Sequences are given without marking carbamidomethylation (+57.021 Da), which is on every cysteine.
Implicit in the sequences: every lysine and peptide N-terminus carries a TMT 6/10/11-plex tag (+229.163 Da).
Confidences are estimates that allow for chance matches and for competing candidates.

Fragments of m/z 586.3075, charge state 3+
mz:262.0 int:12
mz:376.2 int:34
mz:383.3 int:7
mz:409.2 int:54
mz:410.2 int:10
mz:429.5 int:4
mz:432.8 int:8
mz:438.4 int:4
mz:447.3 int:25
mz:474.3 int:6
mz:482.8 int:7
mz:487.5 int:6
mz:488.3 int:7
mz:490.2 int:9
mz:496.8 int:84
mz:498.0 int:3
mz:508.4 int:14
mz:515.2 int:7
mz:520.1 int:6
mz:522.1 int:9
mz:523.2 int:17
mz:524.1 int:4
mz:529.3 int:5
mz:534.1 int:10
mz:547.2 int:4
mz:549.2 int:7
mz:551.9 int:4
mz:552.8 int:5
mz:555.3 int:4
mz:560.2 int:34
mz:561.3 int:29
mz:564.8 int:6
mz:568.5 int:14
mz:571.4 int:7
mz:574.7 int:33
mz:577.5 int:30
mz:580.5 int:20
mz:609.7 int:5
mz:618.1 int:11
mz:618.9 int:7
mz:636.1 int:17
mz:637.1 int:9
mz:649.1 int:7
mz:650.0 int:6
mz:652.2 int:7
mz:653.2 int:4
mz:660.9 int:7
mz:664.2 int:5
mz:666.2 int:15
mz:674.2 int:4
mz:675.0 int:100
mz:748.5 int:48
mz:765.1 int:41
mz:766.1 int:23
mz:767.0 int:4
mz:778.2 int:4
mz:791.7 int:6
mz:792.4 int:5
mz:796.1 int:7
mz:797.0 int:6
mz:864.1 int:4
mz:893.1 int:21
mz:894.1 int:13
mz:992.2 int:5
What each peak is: y2 +SR at 262.0, y3 +F at 409.2, y4 +I at 522.1, y5 +N at 636.1, y6 +E at 765.1, y6++ at 383.3, y7++ +V at 432.8, y9++ +ND at 547.2, b3 +LFS at 577.5, b4 +S at 664.2, b5 +N at 778.2, b6 +D at 893.1, b6++ at 447.3, b7++ +V at 496.8, b10++ +ENI at 675.0, b11++ +F at 748.5, b2 or y8++ at 490.2, b9++ or y5-H2O at 618.1, parent-H2O+++ at 580.5, y3 isotope at 410.2, y5 isotope at 637.1, y6 isotope at 766.1, b6 isotope at 894.1
Ranking:
1. LFSSNDVENIFSR (prob. 99%)
Modifications: only the fixed ones
Monoisotopic mass: 1755.8995 Da
Share of listed intensity explained: 60%
Cleavages seen: 9 of 12
Protein: Son of sevenless homolog 1 (Sos1, Q62245)
Taxon: Mus musculus
Order taken from the database: L1-S3, S12-R13

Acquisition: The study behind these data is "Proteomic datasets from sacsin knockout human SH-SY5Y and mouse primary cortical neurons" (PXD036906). The sample under study is from Mus musculus. Enzymatic digestion was performed using trypsin. Tandem mass spectra were obtained by CID. Fragment tolerance: 0.5 m/z.